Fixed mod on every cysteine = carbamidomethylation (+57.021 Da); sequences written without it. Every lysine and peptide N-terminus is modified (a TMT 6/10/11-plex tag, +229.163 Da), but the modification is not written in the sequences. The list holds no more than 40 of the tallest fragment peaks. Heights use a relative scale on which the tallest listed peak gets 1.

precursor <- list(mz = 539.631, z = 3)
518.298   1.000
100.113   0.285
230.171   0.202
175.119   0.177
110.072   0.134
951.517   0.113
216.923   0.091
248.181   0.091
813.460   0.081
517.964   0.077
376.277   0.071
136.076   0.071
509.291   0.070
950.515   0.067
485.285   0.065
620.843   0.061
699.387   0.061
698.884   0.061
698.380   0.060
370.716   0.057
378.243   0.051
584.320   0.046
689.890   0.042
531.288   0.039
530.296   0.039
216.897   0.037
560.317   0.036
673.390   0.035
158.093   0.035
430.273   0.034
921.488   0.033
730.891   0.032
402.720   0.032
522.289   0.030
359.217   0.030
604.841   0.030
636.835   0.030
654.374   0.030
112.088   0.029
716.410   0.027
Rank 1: M(ox)GVDRPGVTNVAR 0.99
Modified residues: oxidation on M1; Chemical formula: C64[13C]4H118N21[15N]O21S; Share of listed intensity explained: 51%; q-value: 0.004; From protein: Ribosomal protein S6 kinase (Rps6ka5, D3ZY17); Protein's organism: Rattus norvegicus; Precursor neutral mass: 1615.871 Da; Specificity: one end was not made by the enzyme
Peak identities: R-NH3 immonium (112.088); y1-NH3 (158.093); y1 (175.119); tag ion (230.171); b5^2+ (402.720); y9^2+ (485.285); precursor-CH4SO^3+ (518.298); y5 (560.317); y12^2+ (620.843); b10^2+ (636.835); y7-NH3 (699.387); y7 (716.410); y8 (813.460)

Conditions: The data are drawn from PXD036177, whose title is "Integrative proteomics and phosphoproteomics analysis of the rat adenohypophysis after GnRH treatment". The analysed material came from Rattus norvegicus. The enzyme used for digestion was trypsin. The fragmentation method was HCD, and the measurements were made on Q Exactive HF.